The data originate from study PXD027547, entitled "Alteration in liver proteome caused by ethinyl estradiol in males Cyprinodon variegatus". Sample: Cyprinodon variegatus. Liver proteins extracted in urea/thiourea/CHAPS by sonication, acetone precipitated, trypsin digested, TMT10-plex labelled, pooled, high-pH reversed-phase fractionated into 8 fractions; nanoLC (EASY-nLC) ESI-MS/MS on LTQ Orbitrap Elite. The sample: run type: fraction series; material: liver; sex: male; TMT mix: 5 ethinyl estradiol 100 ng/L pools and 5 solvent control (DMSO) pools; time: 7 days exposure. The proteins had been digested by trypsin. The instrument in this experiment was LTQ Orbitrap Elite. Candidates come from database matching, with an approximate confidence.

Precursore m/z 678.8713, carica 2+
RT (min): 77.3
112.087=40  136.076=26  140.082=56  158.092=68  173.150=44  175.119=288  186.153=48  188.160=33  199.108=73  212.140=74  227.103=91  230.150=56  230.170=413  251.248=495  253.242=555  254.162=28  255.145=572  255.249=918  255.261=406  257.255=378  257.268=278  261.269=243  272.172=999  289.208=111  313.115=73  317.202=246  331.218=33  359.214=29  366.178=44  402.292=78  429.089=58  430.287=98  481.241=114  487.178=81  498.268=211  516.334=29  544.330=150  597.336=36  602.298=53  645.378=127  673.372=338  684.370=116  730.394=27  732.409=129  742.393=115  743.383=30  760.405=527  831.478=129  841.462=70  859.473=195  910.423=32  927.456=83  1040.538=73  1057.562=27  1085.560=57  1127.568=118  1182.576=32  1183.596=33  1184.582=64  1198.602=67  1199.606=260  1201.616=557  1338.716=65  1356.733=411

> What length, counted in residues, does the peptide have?
Number of residues: 10.

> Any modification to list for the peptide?
Yes. Modification entry: a TMT 6/10/11-plex tag on the N-terminus.

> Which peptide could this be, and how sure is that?
[TMT6plex]-SINESVPEPR 99%

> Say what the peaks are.
y2 = 272.172, y2-NH3 = 255.145, b5 = 760.405, cleaved tag = 230.170, p = 1356.733, b4 = 673.372, y1 = 175.119, b1 = 317.202, y4 = 498.268, b6 = 859.473, b3 = 544.330, a6 = 831.478, a5 = 732.409, a4 = 645.378, y6 = 684.370, b5-H2O = 742.393, y4-NH3 = 481.241, a1 = 289.208, b2 = 430.287, internal PE = 227.103, y8 = 927.456, a2 = 402.292, internal PE-CO = 199.108, y9 = 1040.538, b6-H2O = 841.462, y1-NH3 = 158.092, b8 = 1085.560, immonium R-NH3 = 112.087, y5 = 597.336, y8-NH3 = 910.423, b5-NH3 = 743.383, a3 = 516.334, y2-H2O = 254.162

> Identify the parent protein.
mannose-1-phosphate guanylyltransferase (A0A3Q2CCF9), residues 317 to 326.

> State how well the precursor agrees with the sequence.
The deviation from the calculated m/z of 678.8697 is +2.4 ppm.

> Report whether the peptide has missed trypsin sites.
Missed sites: 0.